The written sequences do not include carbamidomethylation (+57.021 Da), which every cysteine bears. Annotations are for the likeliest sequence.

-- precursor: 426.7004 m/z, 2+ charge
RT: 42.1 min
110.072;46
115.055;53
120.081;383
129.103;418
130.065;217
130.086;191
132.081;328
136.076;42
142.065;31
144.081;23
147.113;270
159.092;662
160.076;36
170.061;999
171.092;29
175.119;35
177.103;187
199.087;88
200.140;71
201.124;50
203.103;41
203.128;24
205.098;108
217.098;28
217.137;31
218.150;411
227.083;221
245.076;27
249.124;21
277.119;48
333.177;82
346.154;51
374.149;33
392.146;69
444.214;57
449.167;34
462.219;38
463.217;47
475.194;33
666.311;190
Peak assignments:
120.081: F immonium
129.103: y1-H2O
130.086: y1-NH3
147.113: y1
159.092: W immonium
177.103: GF-CO internal
200.140: y2-H2O
201.124: y2-NH3
205.098: GF internal
218.150: y2
245.076: ED internal
249.124: FE-CO internal
277.119: FE internal
333.177: y3
392.146: FED internal
444.214: y4-H2O
449.167: GFED internal
462.219: y4
666.311: y6
Assignment: WGFEDAK
Match probability: 0.99
Runners-up: n/a
Chemical formula: C40H53N9O12
Calculated mass: 851.3814 Da
Mass error: +5.7 ppm
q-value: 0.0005
Observed mass: 851.386 Da
Order not shown by the fragments: G2-F3

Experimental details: Conditions of this sample: material: cell pellet. Enzyme used for proteolysis: trypsin. Acquisition instrument: Q Exactive.